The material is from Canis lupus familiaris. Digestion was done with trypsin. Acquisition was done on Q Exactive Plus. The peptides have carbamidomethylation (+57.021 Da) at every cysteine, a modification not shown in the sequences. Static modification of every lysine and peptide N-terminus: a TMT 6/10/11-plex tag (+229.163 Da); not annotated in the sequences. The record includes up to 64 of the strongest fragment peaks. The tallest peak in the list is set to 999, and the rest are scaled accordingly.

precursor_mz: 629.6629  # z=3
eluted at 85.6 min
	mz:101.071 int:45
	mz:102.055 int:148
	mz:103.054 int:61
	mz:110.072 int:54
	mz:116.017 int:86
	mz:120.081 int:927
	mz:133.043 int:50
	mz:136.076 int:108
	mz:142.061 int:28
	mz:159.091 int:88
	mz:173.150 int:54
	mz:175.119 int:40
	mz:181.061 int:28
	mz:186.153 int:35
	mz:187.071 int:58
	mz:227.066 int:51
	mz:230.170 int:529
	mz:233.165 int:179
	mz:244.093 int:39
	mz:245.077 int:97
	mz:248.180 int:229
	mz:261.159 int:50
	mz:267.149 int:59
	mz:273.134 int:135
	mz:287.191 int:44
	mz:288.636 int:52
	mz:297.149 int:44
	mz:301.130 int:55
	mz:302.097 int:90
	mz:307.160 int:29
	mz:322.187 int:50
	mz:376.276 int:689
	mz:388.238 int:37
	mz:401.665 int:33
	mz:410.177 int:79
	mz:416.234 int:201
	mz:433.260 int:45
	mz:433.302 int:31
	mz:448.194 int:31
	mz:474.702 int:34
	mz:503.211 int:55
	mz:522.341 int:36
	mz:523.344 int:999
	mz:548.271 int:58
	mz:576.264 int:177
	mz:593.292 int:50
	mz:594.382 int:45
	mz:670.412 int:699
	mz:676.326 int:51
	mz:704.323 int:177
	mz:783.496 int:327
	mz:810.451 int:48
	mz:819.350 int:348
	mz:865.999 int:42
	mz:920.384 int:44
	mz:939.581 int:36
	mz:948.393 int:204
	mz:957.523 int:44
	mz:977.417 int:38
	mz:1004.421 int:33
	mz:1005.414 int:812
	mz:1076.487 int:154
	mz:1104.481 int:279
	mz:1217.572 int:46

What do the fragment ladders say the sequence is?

At charge 3+, a precursor m/z of 629.6629 gives a neutral mass of 1885.967 Da.

y series from the C-terminal end, starting value H2O + H+ (19.018):
y1 376.276: +357.258 = K(+229.16)
y2 523.344: +147.068 = F
y3 670.412: +147.068 = F
y4 783.496: +113.084 = L/I
y(n) 939.581: +156.085 = possibly R, or G + V (order not shown)
MH+ - last y ion: 947.39 = a gap, left open

Take a proton (1.007) as the start and read the b series from the N-terminus:
b1 287.191: +286.184 = G with the terminal +229.16
b2 416.234: +129.043 = E
b3 576.264: +160.030 = C(+57.02)
b4 704.323: +128.059 = Q
b5 819.350: +115.027 = D
b6 948.393: +129.043 = E
b7 1005.414: +57.021 = G
b8 1104.481: +99.067 = V
b9 1217.572: +113.091 = L/I
Gap between the last b ion and the whole peptide (MH+, less water): 651.39 = a gap, left open

The sequence assigned to this spectrum is GECQDEGVLFFK, and its computed mass is 1885.965 Da. The steps do not tell L from I, so the letters chosen there are not shown by the ladders.

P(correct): 0.99
Peak labels: 523.34 is y2; 120.08 is F immonium; 1005.41 is b7; 670.41 is y3; 376.28 is y1; 230.17 is intact tag; 819.35 is b5; 783.50 is y4; 1104.48 is b8; 948.39 is b6; 416.23 is b2; 233.17 is internal LF-28; 704.32 is b4; 576.26 is b3; 1076.49 is a8; 102.06 is E immonium; 245.08 is internal DE; 302.10 is internal DEG; 548.27 is a3; 187.07 is internal EG; 227.07 is internal DE-18; 676.33 is a4; 261.16 is internal LF; 133.04 is C(cam) immonium; 1217.57 is b9; 101.07 is Q immonium; 287.19 is b1; 244.09 is internal QD; 977.42 is a7; 388.24 is a2; 939.58 is y6